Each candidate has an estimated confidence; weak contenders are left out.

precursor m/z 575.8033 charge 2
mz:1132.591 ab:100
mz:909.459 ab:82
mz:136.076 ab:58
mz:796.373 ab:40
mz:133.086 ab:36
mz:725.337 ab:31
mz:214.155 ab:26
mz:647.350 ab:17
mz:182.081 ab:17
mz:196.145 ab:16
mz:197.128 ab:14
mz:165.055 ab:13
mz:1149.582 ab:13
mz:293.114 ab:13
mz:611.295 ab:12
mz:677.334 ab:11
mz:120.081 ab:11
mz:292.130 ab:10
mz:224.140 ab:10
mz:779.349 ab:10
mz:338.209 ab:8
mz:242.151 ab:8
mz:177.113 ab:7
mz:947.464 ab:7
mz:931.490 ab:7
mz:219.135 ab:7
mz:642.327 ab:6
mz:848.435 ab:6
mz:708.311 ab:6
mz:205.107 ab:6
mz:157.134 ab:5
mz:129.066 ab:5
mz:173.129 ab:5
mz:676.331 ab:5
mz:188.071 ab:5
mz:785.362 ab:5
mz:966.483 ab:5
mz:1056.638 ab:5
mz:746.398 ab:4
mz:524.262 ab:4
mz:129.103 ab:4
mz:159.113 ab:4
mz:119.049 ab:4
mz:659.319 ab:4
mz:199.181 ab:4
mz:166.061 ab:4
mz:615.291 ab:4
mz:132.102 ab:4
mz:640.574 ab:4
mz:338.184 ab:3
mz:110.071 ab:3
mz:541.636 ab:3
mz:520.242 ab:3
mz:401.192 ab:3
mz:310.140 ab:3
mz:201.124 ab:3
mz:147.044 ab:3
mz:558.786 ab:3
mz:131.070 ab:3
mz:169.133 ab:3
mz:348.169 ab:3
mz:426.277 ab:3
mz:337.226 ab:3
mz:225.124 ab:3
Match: QILANSWRY, firm
Elemental formula: C53H79N15O14
Theoretical neutral mass: 1149.5931 Da
Precursor error: -0.9 ppm
Matched intensity: 43%
Observed mass: 1149.592 Da
Fragment matches: 136.076 is immonium Y | 182.081 is y1 | 214.155 is a2 | 224.140 is b2-H2O | 225.124 is b2-NH3 | 242.151 is b2 | 337.226 is b3-H2O | 338.184 is y2 | 338.209 is b3-NH3 | 524.262 is y3 | 611.295 is y4 | 708.311 is y5-NH3 | 725.337 is y5 | 779.349 is y6-NH3 | 796.373 is y6 | 909.459 is y7

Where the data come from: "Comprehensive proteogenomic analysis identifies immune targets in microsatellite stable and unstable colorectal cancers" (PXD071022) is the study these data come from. The sample material stems from Homo sapiens. Recorded for this sample: material: primary tumor tissue (colon); clinical group: gastrointestinal stromal tumor; extract: HLA class I peptides (W6/32 immunoprecipitation). Enzyme: none (no digestion step). Source instrument: Orbitrap Ascend.